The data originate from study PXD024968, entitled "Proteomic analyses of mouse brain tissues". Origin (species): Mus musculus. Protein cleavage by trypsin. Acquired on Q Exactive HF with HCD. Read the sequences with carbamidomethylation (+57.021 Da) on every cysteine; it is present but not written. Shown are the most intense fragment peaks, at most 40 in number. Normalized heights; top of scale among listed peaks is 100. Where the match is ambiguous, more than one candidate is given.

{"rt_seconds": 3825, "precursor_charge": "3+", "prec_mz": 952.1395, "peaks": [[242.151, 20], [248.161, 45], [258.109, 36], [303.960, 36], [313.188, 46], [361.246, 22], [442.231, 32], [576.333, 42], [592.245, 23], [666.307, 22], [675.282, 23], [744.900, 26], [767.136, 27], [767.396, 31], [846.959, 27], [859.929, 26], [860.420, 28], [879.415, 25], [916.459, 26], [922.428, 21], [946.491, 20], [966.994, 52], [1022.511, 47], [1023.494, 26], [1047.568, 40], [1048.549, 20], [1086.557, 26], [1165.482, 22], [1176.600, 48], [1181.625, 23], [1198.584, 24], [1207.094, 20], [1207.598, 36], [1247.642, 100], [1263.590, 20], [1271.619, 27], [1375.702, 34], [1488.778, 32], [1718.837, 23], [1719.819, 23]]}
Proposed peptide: ALQEAH[Oxidation]QQTLDDLQAEEDKVNTLTK
Posterior probability: 70%
Lower-ranked matches: none of these, 30%
Neutral mass: 2853.397 Da
Ion assignments: 248.161 y2, 361.246 y3, 576.333 y5, 1047.568 y9, 1176.600 y10, 1247.642 y11, 1375.702 y12, 1488.778 y13, 744.900 y13 2+, 1718.837 y15, 859.929 y15 2+, 916.459 y16 2+, 966.994 y17 2+, 1207.094 y21 2+, 1271.619 y22 2+, 313.188 b3, 442.231 b4, 922.428 b8, 1023.494 b9, 1022.511 y18-NH3 2+, 1086.557 y19-NH3 2+, 1198.584 y21-NH3 2+, 242.151 LQ internal, 258.109 QE internal, 1207.598 y21 2+ 13C